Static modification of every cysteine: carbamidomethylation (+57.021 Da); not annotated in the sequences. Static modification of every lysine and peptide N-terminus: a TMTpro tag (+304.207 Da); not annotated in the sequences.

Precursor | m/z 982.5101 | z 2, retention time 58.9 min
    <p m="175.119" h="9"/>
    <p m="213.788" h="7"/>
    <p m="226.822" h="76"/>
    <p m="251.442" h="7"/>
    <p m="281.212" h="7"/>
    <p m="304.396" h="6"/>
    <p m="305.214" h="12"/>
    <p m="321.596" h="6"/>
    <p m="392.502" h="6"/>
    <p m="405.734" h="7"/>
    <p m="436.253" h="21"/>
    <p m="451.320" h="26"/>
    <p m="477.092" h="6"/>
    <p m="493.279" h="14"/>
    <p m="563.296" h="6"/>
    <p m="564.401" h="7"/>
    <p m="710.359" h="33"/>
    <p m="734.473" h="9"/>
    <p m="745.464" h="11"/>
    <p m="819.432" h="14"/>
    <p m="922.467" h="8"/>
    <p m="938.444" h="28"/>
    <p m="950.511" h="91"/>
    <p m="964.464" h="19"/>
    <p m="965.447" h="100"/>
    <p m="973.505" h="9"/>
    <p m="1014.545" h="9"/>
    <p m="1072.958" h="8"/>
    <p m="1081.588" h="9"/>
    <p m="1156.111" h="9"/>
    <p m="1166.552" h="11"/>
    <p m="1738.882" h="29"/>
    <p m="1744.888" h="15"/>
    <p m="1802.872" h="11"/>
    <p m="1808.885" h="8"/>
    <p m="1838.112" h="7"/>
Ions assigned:
y1 +K: 451.320
y2 +I: 564.401
y6: 1014.545
b1 +M: 436.253
b2 +G: 493.279
b5 +PTQ: 819.432
b8 +MTD: 1166.552
y4-64: 734.473
y7-64: 1081.588
parent-64(2+): 950.511
parent-18(2+): 973.505
tag ion: 305.214
Match: MGPTQMTDSM(+15.99)IK, 99%
Modified residues: oxidation on M10; Formula: C70[13C]14H144N16[15N]4O26S3; Monoisotopic mass: 1963.0074 Da; Matched intensity: 35%; Bond coverage: 7 of 11; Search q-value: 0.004; From protein: Probable acetyl-CoA acetyltransferase (Bd2095, Q6MLB9); Taxon: Bdellovibrio bacteriovorus; Precursor neutral mass: 1963.006 Da; Order taken from the database: P3-Q5, T7-D8, S9-M10

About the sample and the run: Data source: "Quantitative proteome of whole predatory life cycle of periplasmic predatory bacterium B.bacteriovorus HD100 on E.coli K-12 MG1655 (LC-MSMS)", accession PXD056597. This one is from Bdellovibrio bacteriovorus HD100. Sample details: strain: HD100 and K-12 MG1655; material: cell pellet; genotype: wild type; medium: Ca/HEPES buffer. Digestion enzyme: trypsin. Spectrometer: Orbitrap Fusion Lumos.